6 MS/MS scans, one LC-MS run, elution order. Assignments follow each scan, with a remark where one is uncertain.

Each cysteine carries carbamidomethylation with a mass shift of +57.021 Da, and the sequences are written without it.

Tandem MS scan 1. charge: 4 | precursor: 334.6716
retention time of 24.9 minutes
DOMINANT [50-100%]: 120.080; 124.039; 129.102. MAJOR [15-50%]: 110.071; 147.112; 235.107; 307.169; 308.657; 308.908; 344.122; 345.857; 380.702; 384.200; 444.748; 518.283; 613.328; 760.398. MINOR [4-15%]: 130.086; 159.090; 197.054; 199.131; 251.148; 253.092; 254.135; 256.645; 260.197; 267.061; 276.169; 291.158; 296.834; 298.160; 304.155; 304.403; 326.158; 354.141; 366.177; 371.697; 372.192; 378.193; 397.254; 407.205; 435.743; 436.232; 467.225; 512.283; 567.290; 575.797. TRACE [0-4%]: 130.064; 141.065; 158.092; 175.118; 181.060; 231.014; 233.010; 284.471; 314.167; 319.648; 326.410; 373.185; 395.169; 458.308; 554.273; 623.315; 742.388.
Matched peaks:
y(1)	147.112
y(2)	260.197
y(3)	397.254
y(3)++	199.131
y(4)	512.283
y(4)++	256.645
y(5)	613.328
y(5)++	307.169
y(6)	760.398
y(6)++	380.702
y(6)+++	254.135
y(7)++	444.748
y(7)+++	296.834
y(8)++	518.283
y(8)+++	345.857
y(9)++	575.797
y(9)+++	384.200
y(1)-H2O	129.102
y(1)-NH3	130.086
y(5)-H2O++	298.160
y(6)-H2O	742.388
y(6)-H2O++	371.697
y(6)-NH3++	372.192
y(7)-H2O++	435.743
y(7)-NH3++	436.232
y(9)-NH3++	567.290
a(2)	158.092
int. HL	251.148
int. DH	253.092
int. FK	276.169
int. TDH	354.141
int. DHL	366.177
int. TDHL	467.225
immonium H	110.071
immonium F	120.080
Possible sequences:
* NAN[+0.9840]FKFTDHLK - 0.80
* N[+0.9840]ANFKFTDHLK - 0.20

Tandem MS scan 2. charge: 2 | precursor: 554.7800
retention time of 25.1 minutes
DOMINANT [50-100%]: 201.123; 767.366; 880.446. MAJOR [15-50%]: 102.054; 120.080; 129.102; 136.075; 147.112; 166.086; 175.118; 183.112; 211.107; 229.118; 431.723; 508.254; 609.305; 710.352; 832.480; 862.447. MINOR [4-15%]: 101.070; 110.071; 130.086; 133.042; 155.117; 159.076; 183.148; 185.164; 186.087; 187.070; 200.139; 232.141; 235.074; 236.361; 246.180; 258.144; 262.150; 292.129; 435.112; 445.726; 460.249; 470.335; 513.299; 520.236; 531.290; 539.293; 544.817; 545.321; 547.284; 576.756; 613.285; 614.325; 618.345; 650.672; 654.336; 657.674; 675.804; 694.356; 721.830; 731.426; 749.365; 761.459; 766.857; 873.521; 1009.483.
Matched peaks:
y(1)	175.118
y(2)	232.141
y(4)	508.254
y(5)	609.305
y(6)	710.352
y(7)	767.366
y(8)	880.446
b(2)	229.118
y(7)-H2O	749.365
y(8)-H2O	862.447
y(8)-H2O++	431.723
b(2)-H2O	211.107
a(1)	102.054
a(2)	201.123
int. GT	159.076
int. EG	187.070
immonium F	120.080
Possible sequences:
* [+42.0106]-SVIGTTFEGR - 0.90
Molecular formula: C48H77N13O17
Monoisotopic mass: 1107.5560 Da
Residues the ladder does not order: S1-V2, F7-E8

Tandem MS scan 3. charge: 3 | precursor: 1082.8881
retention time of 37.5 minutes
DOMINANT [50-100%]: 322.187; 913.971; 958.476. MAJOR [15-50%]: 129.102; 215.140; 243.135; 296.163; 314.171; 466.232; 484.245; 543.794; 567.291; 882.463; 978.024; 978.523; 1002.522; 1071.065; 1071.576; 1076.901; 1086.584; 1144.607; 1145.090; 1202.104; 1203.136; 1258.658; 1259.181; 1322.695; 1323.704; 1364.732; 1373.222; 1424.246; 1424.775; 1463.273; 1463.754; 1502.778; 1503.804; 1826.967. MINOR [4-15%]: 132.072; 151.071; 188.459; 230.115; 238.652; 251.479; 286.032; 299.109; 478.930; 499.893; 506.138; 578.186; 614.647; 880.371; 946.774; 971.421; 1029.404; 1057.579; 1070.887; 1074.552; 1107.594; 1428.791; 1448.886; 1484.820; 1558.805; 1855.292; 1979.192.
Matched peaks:
y(2)	322.187
y(8)	958.476
y(9)	1086.584
y(9)++	543.794
y(16)	1826.967
y(16)++	913.971
y(17)++	978.024
y(18)++	1071.065
y(19)++	1144.607
y(20)++	1202.104
y(21)++	1258.658
y(22)++	1322.695
y(23)++	1373.222
y(26)++	1502.778
b(2)	243.135
b(3)	314.171
b(20)++	1145.090
b(3)-H2O	296.163
b(5)-H2O	484.245
a(2)	215.140
precursor-H2O+++	1076.901
int. TQ	230.115
y(17)++ isotope	978.523
y(18)++ isotope	1071.576
Possible sequences:
* ELASTTQIDFWKPDSVTQIKPHSTVDFR - 0.90
Molecular formula: C146H224N38O46
Monoisotopic mass: 3245.6357 Da
Residues the ladder does not order: E1-L2, S4-T5, P13-I19, P21-D26, F27-R28

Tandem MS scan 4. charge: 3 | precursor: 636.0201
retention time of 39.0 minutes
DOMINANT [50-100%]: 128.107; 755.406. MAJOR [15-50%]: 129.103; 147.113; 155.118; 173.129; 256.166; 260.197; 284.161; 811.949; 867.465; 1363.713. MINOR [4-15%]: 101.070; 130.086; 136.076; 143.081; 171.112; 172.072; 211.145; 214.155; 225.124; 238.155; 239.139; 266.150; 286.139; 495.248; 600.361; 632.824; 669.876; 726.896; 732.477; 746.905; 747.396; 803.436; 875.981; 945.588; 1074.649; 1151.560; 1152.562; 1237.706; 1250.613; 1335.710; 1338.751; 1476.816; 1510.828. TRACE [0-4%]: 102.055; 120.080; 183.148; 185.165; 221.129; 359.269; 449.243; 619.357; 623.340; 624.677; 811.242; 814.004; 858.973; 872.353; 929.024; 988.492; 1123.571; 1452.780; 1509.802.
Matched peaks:
y(1)	147.113
y(2)	260.197
y(3)	359.269
y(6)	732.477
y(8)	945.588
y(9)	1074.649
y(10)	1237.706
y(10)++	619.357
y(11)	1338.751
y(11)++	669.876
y(12)	1452.780
y(12)++	726.896
y(13)	1509.802
y(13)++	755.406
y(14)++	811.949
y(15)++	875.981
b(2)	284.161
y(1)-H2O	129.103
y(1)-NH3	130.086
y(13)-NH3++	746.905
y(14)-NH3++	803.436
y(15)-NH3++	867.465
b(2)-H2O	266.150
a(1)	128.107
a(2)	256.166
int. IG	171.112
int. GN	172.072
int. PI-CO	183.148
int. PI	211.145
immonium Q	101.070
immonium E	102.055
immonium Y	136.076
Possible sequences:
* [+42.0106]-IQIGNTYEGRPIYVLK - 0.99
Molecular formula: C88H140N22O25
Monoisotopic mass: 1905.0360 Da
Residues the ladder does not order: G9-R10, P11-Y13

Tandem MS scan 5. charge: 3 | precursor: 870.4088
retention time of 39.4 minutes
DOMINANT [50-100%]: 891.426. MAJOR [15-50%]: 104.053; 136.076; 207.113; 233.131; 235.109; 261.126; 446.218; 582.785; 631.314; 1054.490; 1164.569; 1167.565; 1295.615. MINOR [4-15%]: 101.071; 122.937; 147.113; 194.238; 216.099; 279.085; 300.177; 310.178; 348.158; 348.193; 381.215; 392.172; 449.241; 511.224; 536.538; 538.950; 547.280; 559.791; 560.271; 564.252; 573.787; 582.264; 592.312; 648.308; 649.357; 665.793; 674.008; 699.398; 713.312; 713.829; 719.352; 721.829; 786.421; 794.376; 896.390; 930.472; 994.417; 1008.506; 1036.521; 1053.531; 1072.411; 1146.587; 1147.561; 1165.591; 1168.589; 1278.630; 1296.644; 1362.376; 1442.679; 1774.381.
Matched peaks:
y(1)	147.113
y(2)	310.178
y(3)	381.215
y(5)	631.314
y(6)	794.376
y(7)	891.426
y(7)++	446.218
y(8)	1054.490
y(9)	1167.565
b(2)	235.109
b(3)	348.193
b(4)	449.241
b(7)	786.421
b(9)	1036.521
b(10)	1164.569
b(10)++	582.785
b(11)	1295.615
b(11)++	648.308
b(12)++	721.829
b(10)-NH3	1147.561
b(10)-H2O++	573.787
b(12)-NH3++	713.312
a(2)	207.113
int. SQ	216.099
int. M[+15.9949]I-CO	233.131
int. M[+15.9949]I	261.126
int. MM[+15.9949]	279.085
int. PYS	348.158
int. MM[+15.9949]I	392.172
int. YPYS	511.224
immonium Q	101.071
immonium M	104.053
immonium Y	136.076
Possible sequences:
* AYLTIHSYSQMM[+15.9949]IYPYSYAYK - 0.99
Molecular formula: C123H173N25O34S2
Monoisotopic mass: 2608.2018 Da
Residues the ladder does not order: A1-Y2, I5-S7, Y8-S9, S17-Y18

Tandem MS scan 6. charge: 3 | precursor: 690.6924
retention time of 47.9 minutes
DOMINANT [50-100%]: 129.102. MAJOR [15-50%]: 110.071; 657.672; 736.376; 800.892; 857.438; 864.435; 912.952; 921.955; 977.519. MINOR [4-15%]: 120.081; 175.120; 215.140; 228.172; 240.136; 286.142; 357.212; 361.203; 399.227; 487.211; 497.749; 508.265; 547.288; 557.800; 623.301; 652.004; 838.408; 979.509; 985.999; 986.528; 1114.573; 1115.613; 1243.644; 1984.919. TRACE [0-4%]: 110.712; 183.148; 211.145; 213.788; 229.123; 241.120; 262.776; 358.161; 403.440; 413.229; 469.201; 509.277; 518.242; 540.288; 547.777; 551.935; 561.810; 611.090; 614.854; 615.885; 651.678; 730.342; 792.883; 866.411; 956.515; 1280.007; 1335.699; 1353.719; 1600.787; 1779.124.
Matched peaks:
y(1)	175.120
y(2)	361.203
y(3)	508.265
y(4)	623.301
y(5)	736.376
y(6)	864.435
y(7)	977.519
y(8)	1114.573
y(8)++	557.800
y(9)	1243.644
y(12)	1600.787
y(12)++	800.892
y(13)++	857.438
y(14)++	921.955
y(15)++	985.999
y(15)+++	657.672
b(2)	228.172
b(3)	357.212
b(9)++	547.288
y(14)-H2O++	912.952
b(2)-NH3	211.145
int. LED	358.161
immonium H	110.071
immonium F	120.081
Possible sequences:
* VKELEDLEHLQLDFWR - 0.99
Molecular formula: C95H144N24O28
Monoisotopic mass: 2069.0582 Da
Residues the ladder does not order: E5-L7

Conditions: Species sampled: Homo sapiens. The digestion used trypsin. The spectra were recorded with HCD fragmentation.